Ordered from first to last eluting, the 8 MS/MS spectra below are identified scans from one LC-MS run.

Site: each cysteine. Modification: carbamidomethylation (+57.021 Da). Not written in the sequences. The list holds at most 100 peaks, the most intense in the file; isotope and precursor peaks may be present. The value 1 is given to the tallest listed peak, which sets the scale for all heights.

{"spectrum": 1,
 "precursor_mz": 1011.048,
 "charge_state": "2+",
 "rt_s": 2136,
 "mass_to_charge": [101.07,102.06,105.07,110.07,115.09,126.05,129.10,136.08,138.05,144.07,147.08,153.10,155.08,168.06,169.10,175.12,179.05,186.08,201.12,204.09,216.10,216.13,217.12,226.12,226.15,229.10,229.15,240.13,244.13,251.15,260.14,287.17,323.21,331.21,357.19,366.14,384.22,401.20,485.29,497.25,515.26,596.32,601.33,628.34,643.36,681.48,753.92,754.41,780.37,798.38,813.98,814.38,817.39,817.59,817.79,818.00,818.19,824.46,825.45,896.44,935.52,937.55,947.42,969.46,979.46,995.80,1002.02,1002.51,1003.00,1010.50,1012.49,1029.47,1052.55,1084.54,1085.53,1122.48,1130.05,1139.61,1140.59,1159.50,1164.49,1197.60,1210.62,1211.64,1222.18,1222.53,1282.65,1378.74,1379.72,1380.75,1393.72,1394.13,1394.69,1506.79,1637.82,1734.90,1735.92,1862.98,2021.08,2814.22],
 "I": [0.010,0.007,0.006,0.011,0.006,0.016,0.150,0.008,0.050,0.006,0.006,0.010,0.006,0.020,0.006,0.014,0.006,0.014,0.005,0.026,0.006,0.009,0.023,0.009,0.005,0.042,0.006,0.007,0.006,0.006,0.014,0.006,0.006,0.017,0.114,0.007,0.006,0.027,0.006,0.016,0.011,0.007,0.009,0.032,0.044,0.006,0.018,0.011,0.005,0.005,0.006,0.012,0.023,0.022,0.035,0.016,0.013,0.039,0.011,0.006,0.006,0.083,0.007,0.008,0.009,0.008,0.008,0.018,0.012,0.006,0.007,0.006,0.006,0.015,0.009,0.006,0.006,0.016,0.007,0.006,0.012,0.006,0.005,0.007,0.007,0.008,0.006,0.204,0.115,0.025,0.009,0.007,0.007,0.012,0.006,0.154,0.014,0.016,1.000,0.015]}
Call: ASKPMKPAASDLPVPAEGVR (0.90)
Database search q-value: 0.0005
Ions assigned: 102.06 -> immonium E | 175.12 -> y1 | 240.13 -> internal PAA | 287.17 -> b3 | 331.21 -> y3 | 357.19 -> internal KPM | 384.22 -> b4 | 485.29 -> internal KPMK | 497.25 -> b5-H2O | 515.26 -> b5 | 596.32 -> internal PMKPAA | 628.34 -> y6 | 643.36 -> b6 | 753.92 -> y15²⁺ | 824.46 -> y8 | 937.55 -> y9 | 1084.54 -> b11 | 1139.61 -> y11 | 1378.74 -> y14 | 1734.90 -> y17 | 2021.08 -> p

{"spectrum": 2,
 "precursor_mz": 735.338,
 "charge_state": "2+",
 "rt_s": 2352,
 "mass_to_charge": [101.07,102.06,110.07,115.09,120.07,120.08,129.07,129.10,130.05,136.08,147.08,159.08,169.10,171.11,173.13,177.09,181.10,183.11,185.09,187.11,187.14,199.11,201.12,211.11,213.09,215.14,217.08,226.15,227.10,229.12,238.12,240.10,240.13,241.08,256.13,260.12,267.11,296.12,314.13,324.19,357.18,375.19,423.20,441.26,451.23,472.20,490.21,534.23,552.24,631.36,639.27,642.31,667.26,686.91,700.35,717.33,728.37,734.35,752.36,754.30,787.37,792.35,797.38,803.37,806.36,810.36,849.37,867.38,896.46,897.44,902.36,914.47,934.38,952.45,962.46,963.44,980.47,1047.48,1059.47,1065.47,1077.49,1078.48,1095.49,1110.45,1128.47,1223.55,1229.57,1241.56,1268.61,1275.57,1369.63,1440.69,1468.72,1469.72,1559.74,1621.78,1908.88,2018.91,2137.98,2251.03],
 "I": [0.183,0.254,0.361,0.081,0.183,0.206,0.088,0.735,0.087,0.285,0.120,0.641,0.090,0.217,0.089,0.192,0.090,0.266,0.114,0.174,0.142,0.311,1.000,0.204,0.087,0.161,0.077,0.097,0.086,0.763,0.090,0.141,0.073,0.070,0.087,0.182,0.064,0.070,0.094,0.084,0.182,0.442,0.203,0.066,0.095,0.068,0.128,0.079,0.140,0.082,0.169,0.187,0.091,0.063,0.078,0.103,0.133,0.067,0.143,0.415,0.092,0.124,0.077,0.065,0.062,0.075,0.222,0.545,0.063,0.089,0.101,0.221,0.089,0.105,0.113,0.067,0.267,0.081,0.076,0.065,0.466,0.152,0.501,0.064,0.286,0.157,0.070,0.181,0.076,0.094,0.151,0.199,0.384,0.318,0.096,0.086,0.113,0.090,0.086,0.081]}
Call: EVISDEHGIDPTGT (0.99)
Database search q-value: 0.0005
Ions assigned: 102.06 -> a1 | 110.07 -> immonium H | 120.07 -> y1 | 159.08 -> y2-H2O | 171.11 -> internal GI | 177.09 -> y2 | 181.10 -> internal PT-H2O | 185.09 -> internal DP-CO | 199.11 -> internal PT | 201.12 -> a2 | 211.11 -> b2-H2O | 213.09 -> internal DP | 229.12 -> b2 | 238.12 -> internal PTG-H2O | 256.13 -> internal PTG | 260.12 -> y3-H2O | 267.11 -> internal EH | 296.12 -> internal DPT-H2O | 314.13 -> internal DPT | 324.19 -> b3-H2O | 357.18 -> y4-H2O | 375.19 -> y4 | 423.20 -> internal HGID | 472.20 -> y5-H2O | 490.21 -> y5 | 642.31 -> y7-H2O | 792.35 -> b7-H2O | 797.38 -> y8 | 810.36 -> b7 | 849.37 -> b8-H2O | 867.38 -> b8 | 962.46 -> b9-H2O | 980.47 -> b9 | 1077.49 -> b10-H2O | 1095.49 -> b10 | 1128.47 -> y11 | 1223.55 -> y12-H2O | 1241.56 -> y12 | 1275.57 -> b12-H2O

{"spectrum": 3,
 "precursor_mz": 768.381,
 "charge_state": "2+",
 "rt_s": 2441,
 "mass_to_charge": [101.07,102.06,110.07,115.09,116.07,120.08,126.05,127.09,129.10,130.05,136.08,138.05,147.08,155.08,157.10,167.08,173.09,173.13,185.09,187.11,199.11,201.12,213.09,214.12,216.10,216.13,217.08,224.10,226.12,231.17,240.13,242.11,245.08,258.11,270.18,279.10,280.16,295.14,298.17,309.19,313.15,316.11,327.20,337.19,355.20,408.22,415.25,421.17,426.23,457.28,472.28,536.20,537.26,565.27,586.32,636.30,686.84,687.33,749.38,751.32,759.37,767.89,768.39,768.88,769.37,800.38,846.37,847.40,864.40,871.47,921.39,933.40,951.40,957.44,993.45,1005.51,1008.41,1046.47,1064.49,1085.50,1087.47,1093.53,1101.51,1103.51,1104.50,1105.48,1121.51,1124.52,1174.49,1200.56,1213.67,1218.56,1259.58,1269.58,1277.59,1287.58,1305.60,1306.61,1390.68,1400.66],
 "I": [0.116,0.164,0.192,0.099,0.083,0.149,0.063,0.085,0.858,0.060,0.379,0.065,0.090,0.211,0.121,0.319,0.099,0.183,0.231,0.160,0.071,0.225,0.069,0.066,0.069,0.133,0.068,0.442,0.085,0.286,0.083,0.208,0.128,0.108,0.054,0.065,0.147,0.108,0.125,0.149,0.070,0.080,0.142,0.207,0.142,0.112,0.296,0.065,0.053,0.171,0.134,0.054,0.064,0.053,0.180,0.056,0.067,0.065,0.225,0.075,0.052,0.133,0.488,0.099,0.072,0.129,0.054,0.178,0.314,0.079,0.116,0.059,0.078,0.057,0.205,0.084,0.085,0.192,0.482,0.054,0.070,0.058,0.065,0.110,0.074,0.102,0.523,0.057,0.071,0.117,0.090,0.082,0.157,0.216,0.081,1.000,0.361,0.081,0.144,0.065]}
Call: ISKQEYDEAGPSIV (0.99)
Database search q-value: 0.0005
Ions assigned: 101.07 -> immonium Q | 102.06 -> immonium E | 136.08 -> immonium Y | 173.13 -> a2 | 201.12 -> b2 | 224.10 -> internal GPS-H2O | 226.12 -> internal AGP | 231.17 -> y2 | 242.11 -> internal GPS | 258.11 -> internal EAG | 280.16 -> internal PSI-H2O | 298.17 -> internal PSI | 313.15 -> internal AGPS | 316.11 -> internal DEA | 355.20 -> internal GPSI | 415.25 -> y4 | 421.17 -> internal QEY | 457.28 -> b4 | 472.28 -> y5 | 536.20 -> internal QEYD | 586.32 -> b5 | 749.38 -> b6 | 993.45 -> b8 | 1046.47 -> b9-H2O | 1064.49 -> b9 | 1103.51 -> b10-H2O | 1121.51 -> b10 | 1218.56 -> b11 | 1287.58 -> b12-H2O | 1305.60 -> b12 | 1306.61 -> b12 iso1 | 1400.66 -> b13-H2O

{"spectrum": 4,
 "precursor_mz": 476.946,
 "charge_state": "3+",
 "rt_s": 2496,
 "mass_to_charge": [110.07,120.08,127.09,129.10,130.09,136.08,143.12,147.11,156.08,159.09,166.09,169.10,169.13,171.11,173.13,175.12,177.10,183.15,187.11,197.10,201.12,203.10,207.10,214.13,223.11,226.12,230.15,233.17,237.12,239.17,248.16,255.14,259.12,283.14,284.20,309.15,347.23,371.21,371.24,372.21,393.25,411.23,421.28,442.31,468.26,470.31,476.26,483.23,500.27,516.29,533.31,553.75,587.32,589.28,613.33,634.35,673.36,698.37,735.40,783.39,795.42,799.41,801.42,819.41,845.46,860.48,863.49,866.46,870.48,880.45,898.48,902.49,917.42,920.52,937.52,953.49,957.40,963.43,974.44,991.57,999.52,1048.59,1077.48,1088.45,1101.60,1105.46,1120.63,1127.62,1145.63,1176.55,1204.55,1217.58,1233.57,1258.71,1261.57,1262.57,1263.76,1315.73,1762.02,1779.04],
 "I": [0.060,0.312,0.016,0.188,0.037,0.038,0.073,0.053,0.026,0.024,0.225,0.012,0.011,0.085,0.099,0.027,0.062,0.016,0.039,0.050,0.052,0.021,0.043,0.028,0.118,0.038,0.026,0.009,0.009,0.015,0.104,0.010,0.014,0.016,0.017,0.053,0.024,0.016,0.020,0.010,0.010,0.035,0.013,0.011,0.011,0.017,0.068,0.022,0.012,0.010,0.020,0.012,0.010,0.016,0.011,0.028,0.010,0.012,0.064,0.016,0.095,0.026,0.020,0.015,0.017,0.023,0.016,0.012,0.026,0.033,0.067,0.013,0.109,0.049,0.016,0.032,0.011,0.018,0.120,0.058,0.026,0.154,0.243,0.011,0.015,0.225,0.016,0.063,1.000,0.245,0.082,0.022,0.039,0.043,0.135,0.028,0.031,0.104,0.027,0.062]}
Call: IGLPGAGKTTWVTK (0.99)
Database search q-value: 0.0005
Ions assigned: 129.10 -> y1-H2O | 130.09 -> y1-NH3 | 143.12 -> a2 | 147.11 -> y1 | 159.09 -> immonium W | 171.11 -> b2 | 226.12 -> internal PGA | 230.15 -> y2-H2O | 248.16 -> y2 | 283.14 -> internal PGAG | 284.20 -> b3 | 347.23 -> y3 | 411.23 -> internal PGAGK | 533.31 -> y4 | 634.35 -> y5 | 735.40 -> y6 | 863.49 -> y7 | 920.52 -> y8 | 1127.62 -> y11-H2O | 1145.63 -> y11 | 1258.71 -> y12 | 1315.73 -> y13
Probably co-isolated: GRPGDRYDGMVGF (3+), giving 166.09 -> y1 | 214.13 -> b2 | 223.11 -> y2 | 483.23 -> b5 | 917.42 -> b8 | 974.44 -> b9 | 1204.55 -> b11 | 1261.57 -> b12

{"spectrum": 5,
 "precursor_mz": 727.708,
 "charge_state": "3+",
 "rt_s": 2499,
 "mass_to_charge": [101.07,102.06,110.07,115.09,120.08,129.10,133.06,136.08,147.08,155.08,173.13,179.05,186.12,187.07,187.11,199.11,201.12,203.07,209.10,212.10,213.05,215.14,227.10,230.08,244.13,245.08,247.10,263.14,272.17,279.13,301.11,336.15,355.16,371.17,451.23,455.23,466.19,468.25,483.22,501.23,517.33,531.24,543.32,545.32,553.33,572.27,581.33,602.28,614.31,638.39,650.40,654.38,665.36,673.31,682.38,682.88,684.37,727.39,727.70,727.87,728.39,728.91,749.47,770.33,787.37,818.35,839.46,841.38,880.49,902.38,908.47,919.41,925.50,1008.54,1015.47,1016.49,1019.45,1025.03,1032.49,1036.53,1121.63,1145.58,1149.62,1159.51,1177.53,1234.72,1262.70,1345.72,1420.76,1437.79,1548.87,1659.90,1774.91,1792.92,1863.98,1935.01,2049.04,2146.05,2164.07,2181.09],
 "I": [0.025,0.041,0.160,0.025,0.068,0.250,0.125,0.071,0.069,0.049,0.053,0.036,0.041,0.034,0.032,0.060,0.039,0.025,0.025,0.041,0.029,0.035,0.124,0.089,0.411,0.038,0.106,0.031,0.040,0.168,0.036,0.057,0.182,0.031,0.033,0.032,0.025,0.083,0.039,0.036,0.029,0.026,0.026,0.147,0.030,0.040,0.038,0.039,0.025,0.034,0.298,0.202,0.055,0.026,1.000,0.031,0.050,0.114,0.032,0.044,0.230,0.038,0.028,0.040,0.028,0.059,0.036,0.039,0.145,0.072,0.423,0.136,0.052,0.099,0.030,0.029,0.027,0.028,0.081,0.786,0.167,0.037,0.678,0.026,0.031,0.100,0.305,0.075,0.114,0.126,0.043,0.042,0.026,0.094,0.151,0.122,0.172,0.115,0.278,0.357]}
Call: RQLFHPEQLITGKEDAANN (0.99)
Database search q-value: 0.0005
Ions assigned: 102.06 -> immonium E | 110.07 -> immonium H | 120.08 -> immonium F | 133.06 -> y1 | 186.12 -> internal GK | 187.07 -> internal DA | 199.11 -> internal PE-CO | 215.14 -> internal IT | 227.10 -> internal PE | 230.08 -> y2-NH3 | 245.08 -> internal ED | 247.10 -> y2 | 301.11 -> y3-NH3 | 355.16 -> internal PEQ | 371.17 -> y4-H2O | 468.25 -> internal PEQL | 517.33 -> a4 | 545.32 -> b4 | 581.33 -> internal PEQLI | 654.38 -> a5 | 665.36 -> b5-NH3 | 682.38 -> b5 | 727.70 -> p³⁺ | 818.35 -> y8 | 839.46 -> b14²⁺ | 902.38 -> y9-NH3 | 908.47 -> b7 | 919.41 -> y9 | 1008.54 -> a8 | 1015.47 -> y10-NH3 | 1025.03 -> b18²⁺ | 1032.49 -> y10 | 1036.53 -> b8 | 1145.58 -> y11 | 1149.62 -> b9 | 1262.70 -> b10 | 1345.72 -> b11-H2O | 1420.76 -> b12 | 1548.87 -> b13 | 1659.90 -> b14-H2O | 1774.91 -> b15-H2O | 1792.92 -> b15 | 1863.98 -> b16 | 1935.01 -> b17 | 2049.04 -> b18 | 2181.09 -> p

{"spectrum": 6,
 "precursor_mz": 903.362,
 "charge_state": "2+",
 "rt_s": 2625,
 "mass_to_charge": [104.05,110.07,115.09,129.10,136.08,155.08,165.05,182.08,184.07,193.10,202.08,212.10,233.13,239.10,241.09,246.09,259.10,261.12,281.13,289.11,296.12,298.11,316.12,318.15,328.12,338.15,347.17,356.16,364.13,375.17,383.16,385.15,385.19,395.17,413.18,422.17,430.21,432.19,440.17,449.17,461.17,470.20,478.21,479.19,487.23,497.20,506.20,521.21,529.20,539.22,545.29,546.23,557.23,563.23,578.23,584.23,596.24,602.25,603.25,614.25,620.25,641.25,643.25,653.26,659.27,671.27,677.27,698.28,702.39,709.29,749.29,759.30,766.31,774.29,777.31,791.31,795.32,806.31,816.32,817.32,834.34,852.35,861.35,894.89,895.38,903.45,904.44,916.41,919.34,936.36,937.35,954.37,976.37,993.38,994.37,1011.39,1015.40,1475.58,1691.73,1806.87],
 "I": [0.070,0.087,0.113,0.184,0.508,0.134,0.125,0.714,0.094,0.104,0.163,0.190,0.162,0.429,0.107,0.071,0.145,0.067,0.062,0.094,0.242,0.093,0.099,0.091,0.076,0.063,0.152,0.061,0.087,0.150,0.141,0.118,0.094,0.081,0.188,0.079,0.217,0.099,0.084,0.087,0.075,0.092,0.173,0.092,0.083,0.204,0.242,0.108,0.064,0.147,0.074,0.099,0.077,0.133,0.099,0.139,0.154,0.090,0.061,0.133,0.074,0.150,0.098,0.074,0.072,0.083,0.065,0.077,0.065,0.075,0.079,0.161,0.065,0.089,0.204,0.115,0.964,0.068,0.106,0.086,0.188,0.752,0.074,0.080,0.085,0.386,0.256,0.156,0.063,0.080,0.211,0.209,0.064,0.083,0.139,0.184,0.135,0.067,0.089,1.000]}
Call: MGGPYGGGNYGPGGSGGSGGY (0.98)
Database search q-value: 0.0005
Ions assigned: 104.05 -> immonium M | 136.08 -> immonium Y | 155.08 -> internal GP | 182.08 -> y1 | 184.07 -> internal GGS-H2O | 202.08 -> internal GGS | 212.10 -> internal GGP | 233.13 -> internal PY-CO | 239.10 -> y2 | 246.09 -> b3 | 259.10 -> internal GGSG | 261.12 -> internal PY | 289.11 -> internal SGGS | 296.12 -> y3 | 318.15 -> internal GPY | 356.16 -> internal PGGSG | 375.17 -> internal GGPY | 383.16 -> y4 | 413.18 -> internal PGGSGG | 422.17 -> y5-H2O | 440.17 -> y5 | 478.21 -> a5 | 479.19 -> y6-H2O | 497.20 -> y6 | 506.20 -> b5 | 546.23 -> internal PYGGGN | 563.23 -> b6 | 584.23 -> y7 | 602.25 -> b7-H2O | 603.25 -> b7-H2O iso1 | 620.25 -> b7 | 641.25 -> y8 | 659.27 -> b8-H2O | 677.27 -> b8 | 698.28 -> y9 | 774.29 -> b9-NH3 | 777.31 -> y10-H2O | 791.31 -> b9 | 795.32 -> y10 | 834.34 -> y11-H2O | 852.35 -> y11 | 936.36 -> b10-H2O | 937.35 -> b10-NH3 | 954.37 -> b10 | 993.38 -> b11-H2O | 994.37 -> b11-NH3 | 1011.39 -> b11 | 1015.40 -> y12

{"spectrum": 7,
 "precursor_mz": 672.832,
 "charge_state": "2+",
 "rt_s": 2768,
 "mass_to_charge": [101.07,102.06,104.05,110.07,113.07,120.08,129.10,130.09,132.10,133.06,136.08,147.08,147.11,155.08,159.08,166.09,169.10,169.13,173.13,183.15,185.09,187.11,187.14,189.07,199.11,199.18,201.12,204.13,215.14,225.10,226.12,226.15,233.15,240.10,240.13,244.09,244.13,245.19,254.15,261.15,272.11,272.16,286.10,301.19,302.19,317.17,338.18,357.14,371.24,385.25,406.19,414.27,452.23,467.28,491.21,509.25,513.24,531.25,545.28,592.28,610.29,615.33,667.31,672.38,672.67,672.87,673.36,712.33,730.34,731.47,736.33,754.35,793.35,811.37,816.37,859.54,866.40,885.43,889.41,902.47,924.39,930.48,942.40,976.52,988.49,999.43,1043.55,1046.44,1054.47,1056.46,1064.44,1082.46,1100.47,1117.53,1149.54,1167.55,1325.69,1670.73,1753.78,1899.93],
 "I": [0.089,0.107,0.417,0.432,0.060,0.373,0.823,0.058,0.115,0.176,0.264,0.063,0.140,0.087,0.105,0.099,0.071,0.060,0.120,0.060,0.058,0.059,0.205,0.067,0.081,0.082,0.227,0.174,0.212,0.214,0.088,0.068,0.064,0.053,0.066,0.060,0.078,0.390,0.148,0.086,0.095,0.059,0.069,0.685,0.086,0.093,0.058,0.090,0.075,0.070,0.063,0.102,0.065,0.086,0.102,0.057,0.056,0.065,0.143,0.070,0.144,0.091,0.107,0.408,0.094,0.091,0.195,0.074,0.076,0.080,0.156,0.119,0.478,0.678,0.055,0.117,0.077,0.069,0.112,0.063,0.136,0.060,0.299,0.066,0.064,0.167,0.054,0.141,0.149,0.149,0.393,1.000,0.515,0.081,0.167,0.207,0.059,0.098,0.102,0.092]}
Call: HSLGGGTGSGMGTLL (0.99)
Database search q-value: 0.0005
Ions assigned: 104.05 -> immonium M | 110.07 -> immonium H | 132.10 -> y1 | 225.10 -> b2 | 245.19 -> y2 | 254.15 -> internal GTL-H2O | 272.16 -> internal GTL | 338.18 -> b3 | 385.25 -> y4-H2O | 406.19 -> b10²⁺ | 452.23 -> b5 | 491.21 -> b12-H2O²⁺ | 509.25 -> b6 | 592.28 -> b7-H2O | 610.29 -> b7 | 667.31 -> b8 | 736.33 -> b9-H2O | 754.35 -> b9 | 793.35 -> b10-H2O | 811.37 -> b10 | 924.39 -> b11-H2O | 942.40 -> b11 | 999.43 -> b12 | 1082.46 -> b13-H2O | 1100.47 -> b13

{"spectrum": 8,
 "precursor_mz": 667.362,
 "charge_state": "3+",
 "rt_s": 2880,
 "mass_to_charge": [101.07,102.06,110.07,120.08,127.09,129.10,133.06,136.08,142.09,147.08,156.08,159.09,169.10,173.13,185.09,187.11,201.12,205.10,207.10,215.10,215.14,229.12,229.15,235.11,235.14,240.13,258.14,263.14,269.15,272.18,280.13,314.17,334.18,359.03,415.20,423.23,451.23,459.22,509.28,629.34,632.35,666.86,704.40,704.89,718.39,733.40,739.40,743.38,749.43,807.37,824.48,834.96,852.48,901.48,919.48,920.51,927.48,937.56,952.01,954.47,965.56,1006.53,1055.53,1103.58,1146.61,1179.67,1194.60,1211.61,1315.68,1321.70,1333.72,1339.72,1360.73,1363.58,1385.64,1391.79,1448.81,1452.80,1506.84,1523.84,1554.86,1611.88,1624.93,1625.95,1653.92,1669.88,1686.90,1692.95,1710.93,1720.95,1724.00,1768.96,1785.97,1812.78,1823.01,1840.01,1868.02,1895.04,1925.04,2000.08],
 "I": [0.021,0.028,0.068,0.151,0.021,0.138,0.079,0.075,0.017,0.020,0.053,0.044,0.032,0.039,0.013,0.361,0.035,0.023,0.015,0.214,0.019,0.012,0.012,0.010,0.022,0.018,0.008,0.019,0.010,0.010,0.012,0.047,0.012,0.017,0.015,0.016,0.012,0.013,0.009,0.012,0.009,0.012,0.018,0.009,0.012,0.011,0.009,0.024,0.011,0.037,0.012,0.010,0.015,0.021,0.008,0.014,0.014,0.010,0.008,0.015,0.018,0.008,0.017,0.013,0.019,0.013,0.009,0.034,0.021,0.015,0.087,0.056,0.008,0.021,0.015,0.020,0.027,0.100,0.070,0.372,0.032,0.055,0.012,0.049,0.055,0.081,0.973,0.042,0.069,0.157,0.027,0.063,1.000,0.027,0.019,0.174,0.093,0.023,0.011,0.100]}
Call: DVVYALKRQGRTLYGFGG (0.99)
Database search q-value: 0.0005
Ions assigned: 101.07 -> immonium Q | 120.08 -> immonium F | 133.06 -> y2 | 136.08 -> immonium Y | 187.11 -> a2 | 205.10 -> internal GF | 215.10 -> b2 | 215.14 -> internal TL | 235.11 -> internal YA | 235.14 -> internal VY-CO | 263.14 -> internal VY | 280.13 -> y3 | 314.17 -> b3 | 334.18 -> internal VYA | 459.22 -> b4-H2O | 718.39 -> y13-NH3²⁺ | 834.96 -> y15-H2O²⁺ | 927.48 -> y9 | 1055.53 -> y10 | 1194.60 -> y11-NH3 | 1321.70 -> y12-H2O | 1339.72 -> y12 | 1452.80 -> y13 | 1523.84 -> y14 | 1669.88 -> y15-NH3 | 1686.90 -> y15 | 1692.95 -> a15 | 1720.95 -> b15 | 1768.96 -> y16-NH3 | 1785.97 -> y16 | 1840.01 -> a16 | 1868.02 -> b16 | 1925.04 -> b17 | 2000.08 -> p

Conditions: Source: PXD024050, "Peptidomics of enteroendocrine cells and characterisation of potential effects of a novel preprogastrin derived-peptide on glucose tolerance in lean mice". The biological source of the sample is Mus musculus. FACS-sorted cells or tissue homogenised in 6 M guanidine HCl, 80% acetonitrile precipitation, HLB µElution SPE, reduction and alkylation; nano-flow LC-MS/MS on Q Exactive Plus, data-dependent acquisition, PEAKS identification. No protease digestion was performed before the peptides were measured.